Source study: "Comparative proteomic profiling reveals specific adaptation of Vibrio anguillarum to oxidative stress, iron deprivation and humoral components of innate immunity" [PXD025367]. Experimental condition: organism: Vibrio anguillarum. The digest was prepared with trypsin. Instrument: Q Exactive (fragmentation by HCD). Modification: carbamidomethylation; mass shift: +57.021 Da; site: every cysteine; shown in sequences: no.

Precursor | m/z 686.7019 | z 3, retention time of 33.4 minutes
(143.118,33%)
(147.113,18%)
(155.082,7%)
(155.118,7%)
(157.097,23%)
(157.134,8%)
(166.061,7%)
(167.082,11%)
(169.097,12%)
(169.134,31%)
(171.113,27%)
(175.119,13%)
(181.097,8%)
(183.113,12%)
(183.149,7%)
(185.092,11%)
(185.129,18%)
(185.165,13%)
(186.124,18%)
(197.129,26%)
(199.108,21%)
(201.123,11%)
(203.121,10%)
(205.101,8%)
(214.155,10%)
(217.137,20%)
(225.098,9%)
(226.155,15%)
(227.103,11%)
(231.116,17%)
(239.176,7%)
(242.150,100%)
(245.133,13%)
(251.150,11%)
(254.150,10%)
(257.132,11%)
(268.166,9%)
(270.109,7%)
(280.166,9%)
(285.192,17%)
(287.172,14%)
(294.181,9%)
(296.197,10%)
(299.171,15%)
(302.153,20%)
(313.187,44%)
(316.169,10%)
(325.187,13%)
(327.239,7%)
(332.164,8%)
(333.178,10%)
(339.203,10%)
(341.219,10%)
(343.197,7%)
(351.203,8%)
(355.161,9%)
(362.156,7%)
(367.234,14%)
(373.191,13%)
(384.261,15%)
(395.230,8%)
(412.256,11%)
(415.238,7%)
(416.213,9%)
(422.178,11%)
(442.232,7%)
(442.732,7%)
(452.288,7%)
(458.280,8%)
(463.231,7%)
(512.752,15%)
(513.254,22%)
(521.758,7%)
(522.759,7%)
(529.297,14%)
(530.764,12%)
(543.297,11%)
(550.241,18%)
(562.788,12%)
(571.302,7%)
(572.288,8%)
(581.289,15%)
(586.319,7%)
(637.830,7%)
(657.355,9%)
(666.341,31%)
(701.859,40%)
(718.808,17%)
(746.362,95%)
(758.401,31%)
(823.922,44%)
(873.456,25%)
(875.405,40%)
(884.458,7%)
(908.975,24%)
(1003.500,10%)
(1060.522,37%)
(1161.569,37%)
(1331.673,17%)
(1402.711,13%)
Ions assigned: 175.119 [y1], 422.178 [y3], 550.241 [y4], 746.362 [y6], 875.405 [y7], 1003.500 [y8], 1060.522 [y9], 530.764 [y9++], 1161.569 [y10], 581.289 [y10++], 637.830 [y11++], 1331.673 [y12], 666.341 [y12++], 1402.711 [y13], 701.859 [y13++], 758.401 [y14++], 823.922 [y15++], 873.456 [y16++], 908.975 [y17++], 242.150 [b3], 313.187 [b4], 412.256 [b5], 543.297 [b6], 521.758 [y9-H2O++], 572.288 [y10-H2O++], 214.155 [a3], 285.192 [a4], 384.261 [a5], 143.118 [internal GI-CO], 157.134 [internal IA-CO], 169.134 [internal PV-CO], 171.113 [internal GI], 185.129 [internal IA], 186.124 [internal GK], 197.129 [internal PV], 199.108 [internal EP-CO], 203.121 [internal VM-CO], 217.137 [internal ML-CO], 227.103 [internal EP], 231.116 [internal VM], 245.133 [internal ML], 287.172 [internal TGK], 302.153 [internal AVM], 316.169 [internal MLA], 325.187 [internal PVQ], 341.219 [internal GIAV], 343.197 [internal AGLT], 373.191 [internal MLAG], 415.238 [internal IAVM], 416.213 [internal TGKE]
Interpretation: AGIAVMLAGLTGKEPVQCSR
Probability: 0.99
Theoretical neutral mass: 2057.0762 Da; Precursor mass error: +3.7 ppm; Observed mass: 2057.084 Da; Residues whose order the peaks leave open: A1-I3, P15-V16, C18-S19